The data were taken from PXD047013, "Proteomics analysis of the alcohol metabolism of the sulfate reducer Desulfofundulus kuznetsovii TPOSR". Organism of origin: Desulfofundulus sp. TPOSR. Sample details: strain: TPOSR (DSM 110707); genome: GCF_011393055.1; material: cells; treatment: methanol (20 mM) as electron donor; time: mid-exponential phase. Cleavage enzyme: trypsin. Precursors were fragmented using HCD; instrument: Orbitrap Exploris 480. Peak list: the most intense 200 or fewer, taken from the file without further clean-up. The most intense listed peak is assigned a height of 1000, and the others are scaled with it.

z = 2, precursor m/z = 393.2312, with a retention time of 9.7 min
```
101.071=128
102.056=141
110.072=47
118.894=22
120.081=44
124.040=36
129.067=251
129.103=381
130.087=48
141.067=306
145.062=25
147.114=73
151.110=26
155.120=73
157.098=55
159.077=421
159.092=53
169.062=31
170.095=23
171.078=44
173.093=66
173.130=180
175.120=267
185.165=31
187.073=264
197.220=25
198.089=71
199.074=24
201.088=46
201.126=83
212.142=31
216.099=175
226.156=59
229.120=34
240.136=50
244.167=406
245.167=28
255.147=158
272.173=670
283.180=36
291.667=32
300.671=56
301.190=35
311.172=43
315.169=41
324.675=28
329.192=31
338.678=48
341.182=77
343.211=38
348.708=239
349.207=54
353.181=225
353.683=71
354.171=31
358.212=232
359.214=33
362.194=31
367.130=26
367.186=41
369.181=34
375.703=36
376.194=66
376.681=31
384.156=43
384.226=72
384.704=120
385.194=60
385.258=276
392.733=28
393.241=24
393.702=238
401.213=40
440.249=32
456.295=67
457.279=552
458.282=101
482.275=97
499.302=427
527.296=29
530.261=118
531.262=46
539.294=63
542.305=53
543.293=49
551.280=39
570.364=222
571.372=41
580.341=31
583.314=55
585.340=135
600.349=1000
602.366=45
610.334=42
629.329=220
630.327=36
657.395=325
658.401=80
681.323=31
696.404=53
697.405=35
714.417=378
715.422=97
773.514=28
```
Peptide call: AGSLVNPK
Confidence in the match: 0.99
Not ruled out: none found
Modifications: none
Theoretical neutral mass: 784.4443 Da
Mass error: +4.5 ppm
From protein: Cobalt-precorrin 4 C11-methyltransferase (SAMN02745219_00952, A0A1M6DL96)
Measured neutral mass: 784.448 Da
Fragment matches: y1 = 147.114, y2 = 244.167, y3 = 358.212, y4 = 457.279, y5 = 570.364, y6 = 657.395, y7 = 714.417, b2 = 129.067, b3 = 216.099, y1-H2O = 129.103, y1-NH3 = 130.087, y2-H2O = 226.156, y3-NH3 = 341.182, y4-NH3 = 440.249, y7-H2O = 696.404, y7-H2O(2+) = 348.708, b3-H2O = 198.089, b4-H2O = 311.172, a2 = 101.071, precursor-H2O(2+) = 384.226, y7-H2O(2+) 13C = 349.207, y3 13C = 359.214, y4 13C = 458.282, y5 13C = 571.372, y6 13C = 658.401, y7-H2O 13C = 697.405, y7 13C = 715.422